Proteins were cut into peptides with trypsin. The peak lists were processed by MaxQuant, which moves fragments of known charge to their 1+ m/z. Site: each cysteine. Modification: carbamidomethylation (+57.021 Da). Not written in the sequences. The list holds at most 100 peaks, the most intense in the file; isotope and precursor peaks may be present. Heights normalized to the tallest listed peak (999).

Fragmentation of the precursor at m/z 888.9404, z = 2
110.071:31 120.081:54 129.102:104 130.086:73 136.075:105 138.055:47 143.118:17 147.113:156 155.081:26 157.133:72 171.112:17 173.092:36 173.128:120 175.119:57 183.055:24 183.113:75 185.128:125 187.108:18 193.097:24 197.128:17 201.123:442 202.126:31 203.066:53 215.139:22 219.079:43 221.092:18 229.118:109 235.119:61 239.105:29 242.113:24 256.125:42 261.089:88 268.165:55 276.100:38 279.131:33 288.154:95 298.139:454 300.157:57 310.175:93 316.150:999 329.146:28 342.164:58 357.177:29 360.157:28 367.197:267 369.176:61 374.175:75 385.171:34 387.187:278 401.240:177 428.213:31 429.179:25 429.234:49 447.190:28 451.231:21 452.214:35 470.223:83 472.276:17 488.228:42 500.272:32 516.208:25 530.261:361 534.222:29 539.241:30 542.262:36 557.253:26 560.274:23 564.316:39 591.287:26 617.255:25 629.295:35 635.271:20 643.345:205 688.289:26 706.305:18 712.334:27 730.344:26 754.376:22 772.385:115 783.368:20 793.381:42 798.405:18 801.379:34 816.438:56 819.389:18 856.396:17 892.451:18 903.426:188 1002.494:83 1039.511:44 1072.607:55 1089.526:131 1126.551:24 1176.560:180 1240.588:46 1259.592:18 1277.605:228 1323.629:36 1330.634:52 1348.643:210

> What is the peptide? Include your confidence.
ISDIATSSVMELYGYK [firm]

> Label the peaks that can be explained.
147.113  y(1)
310.175  y(2)
367.197  y(3)
530.261  y(4)
643.345  y(5)
772.385  y(6)
903.426  y(7)
1002.494  y(8)
1089.526  y(9)
1176.560  y(10)
1277.605  y(11)
1348.643  y(12)
201.123  b(2)
316.150  b(3)
429.234  b(4)
500.272  b(5)
129.102  y(1)-H2O
130.086  y(1)-NH3
754.376  y(6)-H2O
1259.592  y(11)-H2O
1330.634  y(12)-H2O
183.113  b(2)-H2O
298.139  b(3)-H2O
173.128  a(2)
288.154  a(3)
401.240  a(4)
472.276  a(5)
155.081  int AT-H2O
157.133  int IA-CO
173.092  int AT
185.128  int IA
187.108  int SV
193.097  int YG-CO
203.066  int SD
221.092  int YG
229.118  int DI
261.089  int ME
300.157  int DIA
360.157  int VME
374.175  int MEL
387.187  int SDIA
447.190  int SVME
136.075  Y immonium
202.126  b(2) M+1

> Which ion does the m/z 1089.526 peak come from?
m/z: 1089.526 | Ion: y(9) | Description: the last 9 residues (SVMELYGYK), charge 1+

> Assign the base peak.
m/z 316.150 is b(3): the first 3 residues (ISD), charge 1+.

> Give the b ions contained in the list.
b2, b3, b4 and b5.

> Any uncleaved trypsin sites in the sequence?
Count: 0.